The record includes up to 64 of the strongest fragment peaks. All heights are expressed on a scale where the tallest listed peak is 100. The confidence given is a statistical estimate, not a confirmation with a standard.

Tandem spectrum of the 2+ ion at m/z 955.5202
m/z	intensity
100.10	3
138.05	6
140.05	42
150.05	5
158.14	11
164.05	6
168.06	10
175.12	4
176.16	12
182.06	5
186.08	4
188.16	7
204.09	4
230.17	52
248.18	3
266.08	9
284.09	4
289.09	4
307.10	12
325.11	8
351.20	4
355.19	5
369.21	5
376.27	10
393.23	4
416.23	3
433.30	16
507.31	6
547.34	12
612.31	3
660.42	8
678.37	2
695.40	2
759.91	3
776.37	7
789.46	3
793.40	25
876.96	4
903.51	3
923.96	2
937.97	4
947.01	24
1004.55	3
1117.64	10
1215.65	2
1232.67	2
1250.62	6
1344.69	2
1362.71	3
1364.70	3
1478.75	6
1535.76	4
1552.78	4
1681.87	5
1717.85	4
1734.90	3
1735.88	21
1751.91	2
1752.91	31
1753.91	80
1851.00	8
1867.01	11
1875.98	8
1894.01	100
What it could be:
  [TMT6plex]-YREDITNELNGK[TMT6plex] - 0.99
Molecular formula: C77[13C]8H138N20[15N]2O27
Error: -2.7 ppm
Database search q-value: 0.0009
Source protein: 14-3-3 domain-containing protein (NEMVEDRAFT_v1g165473, A7S252)
Residues: 88-99
Species: Nematostella vectensis
Peaks accounted for: 376.27 -> y(1) +K[TMT6plex], 433.30 -> y(2) +G, 547.34 -> y(3) +N, 660.42 -> y(4) +L, 789.46 -> y(5) +E, 903.51 -> y(6) +N, 1004.55 -> y(7) +T, 1117.64 -> y(8) +I, 1232.67 -> y(9) +D, 393.23 -> b(1) +[TMT6plex]-Y, 678.37 -> b(3) +RE, 793.40 -> b(4) +D, 1250.62 -> b(8), 1215.65 -> y(9)-NH3, 776.37 -> b(4)-NH3, 947.01 -> precursor-NH3^2+, 230.17 -> cleaved tag

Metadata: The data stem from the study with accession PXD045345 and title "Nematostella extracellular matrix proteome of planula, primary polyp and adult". Sample source (organism): Nematostella vectensis. The sample: material: decellularized mesoglea (extracellular matrix). The peptides come from proteins digested with trypsin. What were the spectra measured on? Q Exactive.